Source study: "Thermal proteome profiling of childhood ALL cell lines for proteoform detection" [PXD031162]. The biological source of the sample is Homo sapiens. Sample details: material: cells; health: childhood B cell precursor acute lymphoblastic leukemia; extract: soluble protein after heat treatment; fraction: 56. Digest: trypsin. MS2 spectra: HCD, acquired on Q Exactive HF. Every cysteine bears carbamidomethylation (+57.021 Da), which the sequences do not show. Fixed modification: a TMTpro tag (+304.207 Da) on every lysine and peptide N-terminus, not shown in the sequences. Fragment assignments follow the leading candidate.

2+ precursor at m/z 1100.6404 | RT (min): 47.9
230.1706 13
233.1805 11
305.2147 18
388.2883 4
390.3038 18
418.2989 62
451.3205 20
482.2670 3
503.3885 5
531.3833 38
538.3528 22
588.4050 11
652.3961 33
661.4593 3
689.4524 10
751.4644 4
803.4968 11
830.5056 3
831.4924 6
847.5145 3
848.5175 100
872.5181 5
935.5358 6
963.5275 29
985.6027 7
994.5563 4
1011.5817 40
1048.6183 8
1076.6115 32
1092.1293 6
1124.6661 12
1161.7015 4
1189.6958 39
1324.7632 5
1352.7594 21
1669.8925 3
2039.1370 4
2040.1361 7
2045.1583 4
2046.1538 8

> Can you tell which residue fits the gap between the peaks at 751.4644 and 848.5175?
The step is 97.0531; proline (P) has residue mass 97.0528 and matches it.

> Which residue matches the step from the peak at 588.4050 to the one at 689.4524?
The interval measures 101.0474 and matches threonine (T), residue mass 101.0477.

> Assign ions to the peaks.
- y(1), 451.3205
- y(2), 538.3528
- y(3), 652.3961
- y(4), 751.4644
- y(5), 848.5175
- y(6), 1011.5817
- y(7), 1124.6661
- y(12), 1669.8925
- b(1), 418.2989
- b(2), 531.3833
- b(3), 588.4050
- b(4), 689.4524
- b(5), 803.4968
- b(6), 963.5275
- b(7), 1076.6115
- b(8), 1189.6958
- b(9), 1352.7594
- y(5)-H2O, 830.5056
- y(5)-NH3, 831.4924
- y(6)-NH3, 994.5563
- a(1), 390.3038
- a(2), 503.3885
- a(4), 661.4593
- a(6), 935.5358
- a(7), 1048.6183
- a(8), 1161.7015
- a(9), 1324.7632
- p-NH3++, 1092.1293
- intact tag, 305.2147

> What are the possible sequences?
* LIGTNCIIYPVNSK (confidence 99%)

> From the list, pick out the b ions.
b1, b2, b3, b4, b5, b6, b7, b8 and b9.

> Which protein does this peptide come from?
(E3-independent) E2 ubiquitin-conjugating enzyme (UBE2O, Q9C0C9), residues 177 to 190.